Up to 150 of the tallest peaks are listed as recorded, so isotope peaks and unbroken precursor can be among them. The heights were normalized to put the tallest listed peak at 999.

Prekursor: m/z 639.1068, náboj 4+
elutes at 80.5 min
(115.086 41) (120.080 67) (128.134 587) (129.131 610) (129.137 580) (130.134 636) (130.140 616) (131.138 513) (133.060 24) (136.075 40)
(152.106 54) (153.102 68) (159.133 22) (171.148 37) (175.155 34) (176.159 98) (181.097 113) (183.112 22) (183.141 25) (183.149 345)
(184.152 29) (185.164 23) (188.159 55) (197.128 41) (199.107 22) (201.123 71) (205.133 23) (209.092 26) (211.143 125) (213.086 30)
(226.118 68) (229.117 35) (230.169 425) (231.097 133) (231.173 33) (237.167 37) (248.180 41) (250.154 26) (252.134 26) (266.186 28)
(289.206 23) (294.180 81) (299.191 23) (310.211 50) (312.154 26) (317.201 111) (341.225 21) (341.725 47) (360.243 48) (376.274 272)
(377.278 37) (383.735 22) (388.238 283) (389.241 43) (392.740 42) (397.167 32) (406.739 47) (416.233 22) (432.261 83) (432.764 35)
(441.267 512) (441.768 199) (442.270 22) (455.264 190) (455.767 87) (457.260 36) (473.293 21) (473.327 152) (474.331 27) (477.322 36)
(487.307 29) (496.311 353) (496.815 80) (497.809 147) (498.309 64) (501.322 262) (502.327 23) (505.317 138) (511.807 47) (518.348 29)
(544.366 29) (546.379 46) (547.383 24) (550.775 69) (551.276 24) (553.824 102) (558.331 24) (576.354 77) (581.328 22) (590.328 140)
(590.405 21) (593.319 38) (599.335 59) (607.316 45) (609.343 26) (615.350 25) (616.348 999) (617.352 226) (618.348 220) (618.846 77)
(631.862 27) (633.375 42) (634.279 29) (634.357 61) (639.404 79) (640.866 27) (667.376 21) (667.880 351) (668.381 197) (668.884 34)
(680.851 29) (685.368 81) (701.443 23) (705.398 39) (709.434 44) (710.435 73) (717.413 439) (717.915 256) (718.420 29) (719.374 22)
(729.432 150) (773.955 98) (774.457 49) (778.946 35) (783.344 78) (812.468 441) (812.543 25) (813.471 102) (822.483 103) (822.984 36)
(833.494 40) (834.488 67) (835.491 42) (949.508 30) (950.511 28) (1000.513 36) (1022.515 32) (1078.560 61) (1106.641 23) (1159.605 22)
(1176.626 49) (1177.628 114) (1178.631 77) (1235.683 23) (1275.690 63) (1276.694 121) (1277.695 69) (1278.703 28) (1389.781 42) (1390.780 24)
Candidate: (tmt)-SAIDLT(ph)PIVVEDK(tmt)EEK(tmt) - 0.99
Precursor error: +0.9 ppm
Intensity explained: 68%
Bonds covered: 15 of 15
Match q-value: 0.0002
Protein: Chromodomain-helicase-DNA-binding protein 4 (CHD4, Q14839)
Position in protein: 1648-1663
Organism: Homo sapiens
Peak assignments: [(376.274, "y1"), (505.317, "y2"), (634.357, "y3"), (496.311, "y4^2"), (1106.641, "y5"), (553.824, "y5^2"), (1235.683, "y6"), (667.880, "y7^2"), (717.413, "y8^2"), (773.955, "y9^2"), (822.483, "y10^2"), (317.201, "b1"), (388.238, "b2"), (501.322, "b3"), (616.348, "b4"), (729.432, "b5"), (487.307, "y2-H2O"), (609.343, "y6-H2O^2"), (812.468, "b6-H3PO4"), (289.206, "a1"), (360.243, "a2"), (473.327, "a3"), (183.149, "int. PI-CO"), (201.123, "int. ID-CO"), (211.143, "int. PI"), (229.117, "int. ID"), (310.211, "int. PIV"), (441.267, "int. IVVE"), (473.293, "int. DK(tmt)"), (230.169, "whole tag"), (128.134, "reporter"), (129.131, "reporter"), (129.137, "reporter"), (130.134, "reporter"), (130.140, "reporter"), (131.138, "reporter"), (184.152, "int. PI-CO M+1"), (231.173, "whole tag M+1"), (377.278, "y1 M+1"), (389.241, "b2 M+1"), (442.270, "int. IVVE M+1"), (474.331, "a3 M+1"), (496.815, "y4^2 M+1"), (502.327, "b3 M+1"), (617.352, "b4 M+1"), (668.381, "y7^2 M+1"), (668.884, "y7^2 M+2"), (717.915, "y8^2 M+1"), (718.420, "y8^2 M+2"), (774.457, "y9^2 M+1"), (813.471, "b6-H3PO4 M+1"), (822.984, "y10^2 M+1")]

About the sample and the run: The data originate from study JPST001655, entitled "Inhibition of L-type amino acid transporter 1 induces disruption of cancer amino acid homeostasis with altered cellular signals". Species: Homo sapiens. Sample conditions: material: biliary tract cancer cells; strain: KKU-213; time: 30 min; extract: Fe(III)-IMAC phosphopeptide enrichment. Enzymatic digestion was performed using trypsin. The spectra were recorded on Q Exactive.